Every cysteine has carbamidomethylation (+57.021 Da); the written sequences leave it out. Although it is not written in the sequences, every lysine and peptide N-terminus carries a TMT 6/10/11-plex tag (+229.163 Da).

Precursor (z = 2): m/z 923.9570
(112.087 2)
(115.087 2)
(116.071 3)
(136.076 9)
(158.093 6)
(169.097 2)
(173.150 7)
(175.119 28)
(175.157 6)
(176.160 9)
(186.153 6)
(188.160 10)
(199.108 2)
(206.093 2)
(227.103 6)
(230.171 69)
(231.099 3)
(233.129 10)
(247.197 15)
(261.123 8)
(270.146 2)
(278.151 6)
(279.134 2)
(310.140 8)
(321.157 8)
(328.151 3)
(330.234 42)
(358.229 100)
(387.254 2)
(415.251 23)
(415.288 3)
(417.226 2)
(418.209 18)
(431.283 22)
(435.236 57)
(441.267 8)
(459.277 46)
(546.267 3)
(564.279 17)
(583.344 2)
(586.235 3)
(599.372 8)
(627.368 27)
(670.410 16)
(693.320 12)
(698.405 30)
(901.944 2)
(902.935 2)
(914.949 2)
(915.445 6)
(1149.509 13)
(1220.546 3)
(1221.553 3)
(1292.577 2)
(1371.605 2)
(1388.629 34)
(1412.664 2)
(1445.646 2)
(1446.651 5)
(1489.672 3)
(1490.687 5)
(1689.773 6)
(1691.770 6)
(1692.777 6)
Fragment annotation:
175.119	y1 +R
435.236	y3 +PY
564.279	y4 +E
693.320	y5 +E
1149.509	y9
1220.546	y10 +A
1388.629	y12 +PA
1489.672	y13 +T
358.229	b1 +Q
459.277	b2 +T
627.368	b4 +PA
698.405	b5 +A
158.093	y1-17
321.157	y2-17
417.226	y3-18
418.209	y3-17
546.267	y4-18
1371.605	y12-17
441.267	b2-18
330.234	a1
431.283	a2
599.372	a4
670.410	a5
914.949	parent-18(2+)
915.445	parent-17(2+)
169.097	internal-PA
199.108	internal-TP
227.103	internal-PE
231.099	internal-ET
233.129	internal-PY-28
261.123	internal-PY
270.146	internal-TPA
310.140	internal-PET-18
328.151	internal-PET
586.235	internal-PETEE
112.087	immonium R-17
136.076	immonium Y
230.171	intact tag
1221.553	y10+i
Candidates, best first:
1) QTPAAPETEEEPYR (99%)
Chemical formula: C77[13C]4H124N19[15N]O29
Theoretical neutral mass: 1845.8948 Da
Backbone bonds with an ion: 8 of 13
Precursor neutral mass: 1845.899 Da
Stretches of unproven order: P3-A4, P6-E9, P12-Y13

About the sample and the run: Sample organism: Mus musculus. Cleaved with trypsin. Spectra were recorded on Q Exactive using HCD fragmentation.